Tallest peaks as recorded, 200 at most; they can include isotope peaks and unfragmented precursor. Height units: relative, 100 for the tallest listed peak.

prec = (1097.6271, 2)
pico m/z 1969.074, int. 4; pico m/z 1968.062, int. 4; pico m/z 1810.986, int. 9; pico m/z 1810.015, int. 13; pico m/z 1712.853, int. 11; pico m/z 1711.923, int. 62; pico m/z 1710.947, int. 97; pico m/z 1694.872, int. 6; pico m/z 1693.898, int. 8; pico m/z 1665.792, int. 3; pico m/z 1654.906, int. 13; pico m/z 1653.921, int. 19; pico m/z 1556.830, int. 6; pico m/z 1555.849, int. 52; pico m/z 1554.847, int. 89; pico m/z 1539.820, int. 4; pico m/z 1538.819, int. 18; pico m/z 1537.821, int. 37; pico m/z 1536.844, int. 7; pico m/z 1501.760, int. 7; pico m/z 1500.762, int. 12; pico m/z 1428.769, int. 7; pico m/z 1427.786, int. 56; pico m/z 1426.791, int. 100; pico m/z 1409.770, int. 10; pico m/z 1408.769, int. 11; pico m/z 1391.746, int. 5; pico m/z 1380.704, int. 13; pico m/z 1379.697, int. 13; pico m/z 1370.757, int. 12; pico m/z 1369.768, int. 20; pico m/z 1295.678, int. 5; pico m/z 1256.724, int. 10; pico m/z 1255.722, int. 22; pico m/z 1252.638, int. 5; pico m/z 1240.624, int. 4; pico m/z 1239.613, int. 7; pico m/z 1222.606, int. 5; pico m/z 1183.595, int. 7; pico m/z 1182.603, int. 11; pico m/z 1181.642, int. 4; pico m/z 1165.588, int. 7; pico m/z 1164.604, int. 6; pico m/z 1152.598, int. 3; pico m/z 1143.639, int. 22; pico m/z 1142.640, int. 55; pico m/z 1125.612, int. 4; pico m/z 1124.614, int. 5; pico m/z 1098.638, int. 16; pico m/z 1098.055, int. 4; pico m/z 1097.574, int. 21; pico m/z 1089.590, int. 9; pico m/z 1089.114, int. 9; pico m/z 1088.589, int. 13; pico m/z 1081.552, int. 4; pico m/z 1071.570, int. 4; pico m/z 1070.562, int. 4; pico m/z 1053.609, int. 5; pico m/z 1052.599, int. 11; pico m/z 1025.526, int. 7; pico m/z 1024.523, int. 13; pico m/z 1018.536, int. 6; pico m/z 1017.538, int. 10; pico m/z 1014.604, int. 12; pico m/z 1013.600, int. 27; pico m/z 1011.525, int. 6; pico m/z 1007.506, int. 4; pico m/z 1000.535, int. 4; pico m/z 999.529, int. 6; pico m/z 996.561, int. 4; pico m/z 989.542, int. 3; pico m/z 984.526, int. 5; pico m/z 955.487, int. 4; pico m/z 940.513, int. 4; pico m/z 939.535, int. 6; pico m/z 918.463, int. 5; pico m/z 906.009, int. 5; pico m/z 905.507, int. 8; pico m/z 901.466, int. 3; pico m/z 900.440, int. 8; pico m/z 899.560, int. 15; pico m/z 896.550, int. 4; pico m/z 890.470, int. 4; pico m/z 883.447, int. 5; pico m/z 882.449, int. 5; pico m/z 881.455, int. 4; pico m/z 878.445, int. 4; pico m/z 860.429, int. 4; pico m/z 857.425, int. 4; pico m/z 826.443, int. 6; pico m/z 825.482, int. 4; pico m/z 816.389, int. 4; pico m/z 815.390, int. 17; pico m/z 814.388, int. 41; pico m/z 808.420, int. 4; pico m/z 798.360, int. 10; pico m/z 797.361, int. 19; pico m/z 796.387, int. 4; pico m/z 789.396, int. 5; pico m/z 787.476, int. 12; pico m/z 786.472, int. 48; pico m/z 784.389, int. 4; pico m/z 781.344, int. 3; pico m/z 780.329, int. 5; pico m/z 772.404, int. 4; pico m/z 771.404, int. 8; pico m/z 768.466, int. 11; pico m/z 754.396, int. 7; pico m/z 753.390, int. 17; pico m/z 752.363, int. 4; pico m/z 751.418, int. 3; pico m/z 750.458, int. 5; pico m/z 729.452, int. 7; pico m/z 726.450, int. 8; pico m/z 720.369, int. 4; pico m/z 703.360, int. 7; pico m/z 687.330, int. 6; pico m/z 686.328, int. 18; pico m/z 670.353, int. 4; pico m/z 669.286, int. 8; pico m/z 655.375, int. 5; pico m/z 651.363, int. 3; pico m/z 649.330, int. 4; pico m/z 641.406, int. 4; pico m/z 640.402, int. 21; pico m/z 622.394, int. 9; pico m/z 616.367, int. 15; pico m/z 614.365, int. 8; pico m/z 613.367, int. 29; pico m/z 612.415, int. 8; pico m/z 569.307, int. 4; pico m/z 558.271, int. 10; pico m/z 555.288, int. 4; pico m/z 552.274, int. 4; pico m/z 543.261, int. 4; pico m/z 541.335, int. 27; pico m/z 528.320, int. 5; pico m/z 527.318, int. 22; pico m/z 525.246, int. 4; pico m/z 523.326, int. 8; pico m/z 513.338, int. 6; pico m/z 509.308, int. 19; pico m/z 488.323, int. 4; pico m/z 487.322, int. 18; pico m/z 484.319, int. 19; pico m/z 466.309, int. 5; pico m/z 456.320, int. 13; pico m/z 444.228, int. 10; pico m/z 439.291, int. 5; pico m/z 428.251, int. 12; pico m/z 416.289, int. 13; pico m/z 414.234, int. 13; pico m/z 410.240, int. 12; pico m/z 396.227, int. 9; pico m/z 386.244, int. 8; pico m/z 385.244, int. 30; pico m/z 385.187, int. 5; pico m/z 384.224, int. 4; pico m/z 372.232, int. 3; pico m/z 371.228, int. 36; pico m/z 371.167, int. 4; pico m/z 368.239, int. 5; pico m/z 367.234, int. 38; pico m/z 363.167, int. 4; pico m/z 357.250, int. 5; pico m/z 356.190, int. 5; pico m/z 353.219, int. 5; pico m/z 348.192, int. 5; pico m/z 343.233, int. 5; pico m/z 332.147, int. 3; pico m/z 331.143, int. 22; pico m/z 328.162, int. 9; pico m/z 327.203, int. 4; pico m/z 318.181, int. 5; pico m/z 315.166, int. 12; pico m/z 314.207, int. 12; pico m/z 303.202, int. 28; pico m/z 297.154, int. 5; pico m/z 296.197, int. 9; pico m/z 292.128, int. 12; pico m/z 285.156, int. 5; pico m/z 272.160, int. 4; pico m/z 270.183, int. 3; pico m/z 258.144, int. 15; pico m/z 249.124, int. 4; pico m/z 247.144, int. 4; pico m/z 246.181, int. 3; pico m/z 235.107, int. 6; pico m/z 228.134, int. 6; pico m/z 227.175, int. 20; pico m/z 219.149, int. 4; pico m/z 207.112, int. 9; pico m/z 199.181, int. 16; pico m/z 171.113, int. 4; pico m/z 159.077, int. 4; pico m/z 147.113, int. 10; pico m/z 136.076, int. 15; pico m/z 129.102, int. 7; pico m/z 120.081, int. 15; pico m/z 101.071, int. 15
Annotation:
y1: 147.113
y2: 246.181
y3: 303.202
y4: 416.289
y5: 487.322
y6: 616.367
y7: 729.452
y8: 786.472
y9: 899.560
y10: 1013.600
y11: 1142.640
y12: 1255.722
y13: 1369.768
y14: 1426.791
y15: 1554.847
y16: 1653.921
y17: 1710.947
y18: 1810.015
y18++: 905.507
y20: 1968.062
b2: 227.175
b3: 314.207
b4: 385.244
b5: 484.319
b6: 541.335
b7: 640.402
b8: 768.466
b9: 825.482
b10: 939.535
b11: 1052.599
b12: 1181.642
b14: 1408.769
y1-H2O: 129.102
y15-H2O: 1536.844
y15-NH3: 1537.821
y17-NH3: 1693.898
b3-H2O: 296.197
b4-H2O: 367.234
b6-H2O: 523.326
b7-H2O: 622.394
b8-H2O: 750.458
b14-NH3: 1391.746
a2: 199.181
a4: 357.250
a5: 456.320
a6: 513.338
parent-NH3++: 1089.114
SA internal: 159.077
AV internal: 171.113
VQ internal: 228.134
SAV internal: 258.144
LGV internal: 270.183
ISA internal: 272.160
GVQ internal: 285.156
SAVG internal: 315.166
AVGV internal: 327.203
ISAV internal: 371.228
VGVQ internal: 384.224
immonium Q: 101.071
b4-H2O M+1: 368.239
ISAV internal M+1: 372.232
b4 M+1: 386.244
y5 M+1: 488.323
b7 M+1: 641.406
y8 M+1: 787.476
y18++ M+1: 906.009
y10 M+1: 1014.604
b11 M+1: 1053.609
y11 M+1: 1143.639
y12 M+1: 1256.724
b14 M+1: 1409.770
y14 M+1: 1427.786
y15-NH3 M+1: 1538.819
y15-NH3 M+2: 1539.820
y15 M+1: 1555.849
y20 M+1: 1969.074
Top candidate: LISAVGVQGNIENLGLEALGVK
Est. probability: 99%
Mods: none; Elemental formula: C97H168N26O31; Monoisotopic mass: 2193.2369 Da; Error: +1.3 ppm; Precursor neutral mass: 2193.240 Da; Stretches of unproven order: none
Likely interfering peptide: AEC[Carbamidomethyl]SFVSTDWDGIIPALNAK (2+), giving y6 613.367, y7 726.450, y9 896.550, y14 1500.762

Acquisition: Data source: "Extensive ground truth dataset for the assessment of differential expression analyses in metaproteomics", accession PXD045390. Protease for the digest: trypsin. These are HCD spectra acquired on Orbitrap Exploris 480.